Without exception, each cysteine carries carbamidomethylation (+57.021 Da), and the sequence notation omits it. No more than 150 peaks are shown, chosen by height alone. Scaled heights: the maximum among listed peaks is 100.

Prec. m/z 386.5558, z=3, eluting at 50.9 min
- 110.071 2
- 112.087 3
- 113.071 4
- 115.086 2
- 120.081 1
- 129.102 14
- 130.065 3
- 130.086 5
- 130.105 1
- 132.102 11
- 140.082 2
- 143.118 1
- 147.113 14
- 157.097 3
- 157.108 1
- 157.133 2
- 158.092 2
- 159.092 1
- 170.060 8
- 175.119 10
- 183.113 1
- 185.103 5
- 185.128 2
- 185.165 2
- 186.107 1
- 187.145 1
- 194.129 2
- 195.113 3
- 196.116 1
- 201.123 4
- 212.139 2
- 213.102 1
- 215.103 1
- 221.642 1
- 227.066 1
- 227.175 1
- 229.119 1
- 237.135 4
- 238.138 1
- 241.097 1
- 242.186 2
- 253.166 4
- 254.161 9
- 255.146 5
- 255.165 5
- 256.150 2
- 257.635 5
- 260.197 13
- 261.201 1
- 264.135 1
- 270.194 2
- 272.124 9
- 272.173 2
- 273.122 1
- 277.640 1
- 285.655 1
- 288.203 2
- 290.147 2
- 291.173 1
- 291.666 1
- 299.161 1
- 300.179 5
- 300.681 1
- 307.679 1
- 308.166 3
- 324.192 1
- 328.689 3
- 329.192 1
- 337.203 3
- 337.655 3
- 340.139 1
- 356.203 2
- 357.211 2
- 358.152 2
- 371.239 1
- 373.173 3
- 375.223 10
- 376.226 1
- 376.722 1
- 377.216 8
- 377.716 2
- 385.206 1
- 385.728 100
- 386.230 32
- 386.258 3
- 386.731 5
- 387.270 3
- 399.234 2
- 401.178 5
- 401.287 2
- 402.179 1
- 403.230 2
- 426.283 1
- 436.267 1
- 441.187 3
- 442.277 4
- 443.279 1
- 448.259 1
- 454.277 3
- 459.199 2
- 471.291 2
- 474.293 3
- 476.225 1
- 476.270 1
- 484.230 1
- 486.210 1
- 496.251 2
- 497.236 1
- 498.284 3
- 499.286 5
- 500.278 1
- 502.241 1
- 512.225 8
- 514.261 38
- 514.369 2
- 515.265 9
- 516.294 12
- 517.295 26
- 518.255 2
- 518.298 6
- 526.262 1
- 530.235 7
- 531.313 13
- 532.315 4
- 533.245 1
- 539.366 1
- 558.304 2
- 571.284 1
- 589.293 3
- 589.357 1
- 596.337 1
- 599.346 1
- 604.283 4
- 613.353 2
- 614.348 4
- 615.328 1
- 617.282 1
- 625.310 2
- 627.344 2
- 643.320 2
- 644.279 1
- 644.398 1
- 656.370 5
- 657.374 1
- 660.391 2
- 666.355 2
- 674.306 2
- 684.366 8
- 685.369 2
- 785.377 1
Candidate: IREDLGVDLK, confident, 99%
Molecular formula: C50H88N14O17
Theoretical neutral mass: 1156.6452 Da
Intensity explained: 30%
Bond coverage: 8 of 9
Precursor neutral mass: 1156.646 Da
Peak identities: imm R-NH3 at 112.087, y1-H2O+ at 129.102, y1-NH3+ at 130.086, y1-H2O+ 13C at 130.105, y1+ at 147.113, y2-H2O+ at 242.186, b2-NH3+ at 253.166, b4++ at 257.635, y2+ at 260.197, y2+ 13C at 261.201, b2+ at 270.194, internal-GVD at 272.124, y3-H2O+ at 357.211, a3+ at 371.239, y3+ at 375.223, y3+ 13C at 376.226, internal-DLGV at 385.206, b3+ at 399.234, internal-RED at 401.178, internal-RED 13C at 402.179, y4+ at 474.293, b4-H2O+ at 496.251, b4-NH3+ at 497.236, b4+ at 514.261, b4+ 13C at 515.265, y5+ at 531.313, y5+ 13C at 532.315, b5+ at 627.344, y6+ at 644.398, a6+ at 656.370, a6+ 13C at 657.374, b6-H2O+ at 666.355, b6+ at 684.366, b6+ 13C at 685.369

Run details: Proteolysis: trypsin. The peptide ions were fragmented by HCD; the mass spectrometer was Orbitrap Exploris 480.